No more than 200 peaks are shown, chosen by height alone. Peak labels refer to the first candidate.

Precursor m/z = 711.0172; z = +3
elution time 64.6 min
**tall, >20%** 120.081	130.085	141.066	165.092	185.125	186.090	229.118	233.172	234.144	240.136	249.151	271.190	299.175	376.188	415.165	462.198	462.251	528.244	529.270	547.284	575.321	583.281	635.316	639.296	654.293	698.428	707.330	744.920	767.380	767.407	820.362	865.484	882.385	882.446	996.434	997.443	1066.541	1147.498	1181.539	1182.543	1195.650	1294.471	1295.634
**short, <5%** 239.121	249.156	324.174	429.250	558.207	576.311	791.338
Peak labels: y2 = 234.144, y5 = 583.281, y6 = 654.293, y7 = 767.380, y8 = 882.446, y9 = 996.434, y11 = 1181.539, b2 = 186.090, b3 = 299.175, b4 = 462.251, b5 = 575.321, y1-17 = 130.085, y12-17(2+) = 639.296, b7-17 = 820.362, DI internal = 229.118, LFD internal = 376.188, GQND internal = 415.165, imm(F) = 120.081, y9+i = 997.443, y11+i = 1182.543
Call: NALYLFDIGQNDLADSFSK - 99%
Modifications: none; Elemental formula: C96H143N23O32; Error: +1.3 ppm; Order not fixed by the main ion series: N1-A2, F6-I8, G9-Q10, D15-F17, S18-K19

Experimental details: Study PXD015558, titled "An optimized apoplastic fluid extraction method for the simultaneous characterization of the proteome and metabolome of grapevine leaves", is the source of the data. organism=Vitis vinifera. Conditions of this sample: material: leaf apoplastic fluid; extract: apoplastic proteins, methanol/ammonium acetate precipitated, in-gel trypsin digest. Enzyme used for proteolysis: trypsin. The data come from TripleTOF 6600.